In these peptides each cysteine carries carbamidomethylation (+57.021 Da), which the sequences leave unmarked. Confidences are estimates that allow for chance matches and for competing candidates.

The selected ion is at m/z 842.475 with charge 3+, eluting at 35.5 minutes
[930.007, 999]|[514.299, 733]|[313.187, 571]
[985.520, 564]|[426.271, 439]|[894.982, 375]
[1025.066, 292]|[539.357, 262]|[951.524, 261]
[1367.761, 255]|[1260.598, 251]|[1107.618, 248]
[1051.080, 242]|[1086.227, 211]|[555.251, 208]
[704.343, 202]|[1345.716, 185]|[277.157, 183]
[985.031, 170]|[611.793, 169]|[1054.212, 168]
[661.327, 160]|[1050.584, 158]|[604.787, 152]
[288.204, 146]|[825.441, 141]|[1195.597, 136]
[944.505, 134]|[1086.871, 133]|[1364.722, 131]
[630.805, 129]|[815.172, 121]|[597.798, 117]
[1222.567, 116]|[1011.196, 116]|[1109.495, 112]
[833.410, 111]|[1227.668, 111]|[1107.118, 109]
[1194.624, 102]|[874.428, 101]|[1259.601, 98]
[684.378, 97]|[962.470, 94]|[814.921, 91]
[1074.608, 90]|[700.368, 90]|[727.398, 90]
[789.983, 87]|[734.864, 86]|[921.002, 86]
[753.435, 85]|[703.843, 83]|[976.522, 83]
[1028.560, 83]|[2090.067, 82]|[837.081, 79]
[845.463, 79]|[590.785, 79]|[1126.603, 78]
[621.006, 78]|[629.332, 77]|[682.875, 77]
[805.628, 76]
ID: ALQLLQPLGQVHTVDVLADPEIR
Probability correct: 0.99
Formula: C113H189N31O34
Explained intensity: 46%
From protein: Glutaredoxin (grxD, A0A4Y6C9C3)
Measured neutral mass: 2524.403 Da
Stretches of unproven order: A1-Q3, P7-V11, V14-L17, P20-E21, I22-R23
Assigned peaks: y17(2+) = 930.007, y4 = 514.299, b3 = 313.187, y18-17(2+) = 985.520, b4 = 426.271, b5 = 539.357, y20(2+) iso1 = 1107.618, y19(2+) iso1 = 1051.080, y18-18(2+) = 985.031, y19(2+) = 1050.584, y2 = 288.204, y12 = 1364.722, y11 = 1227.668, y20(2+) = 1107.118, y6 = 700.368, y17-18(2+) = 921.002, y10 = 1126.603, y5 = 629.332, y12(2+) = 682.875

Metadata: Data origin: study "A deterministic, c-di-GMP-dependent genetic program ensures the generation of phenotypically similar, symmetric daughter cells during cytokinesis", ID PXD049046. Organism: Myxococcus xanthus. Sample conditions: material: cells; treatment: biotin 100 µM and cephalexin 35 µg/ml; time: 4 h; medium: 1% CTT liquid medium; extract: streptavidin enrichment of biotinylated proteins, on-bead tryptic digest. Digestion protease: trypsin. Fragmentation by HCD; spectra measured on Orbitrap Exploris 480.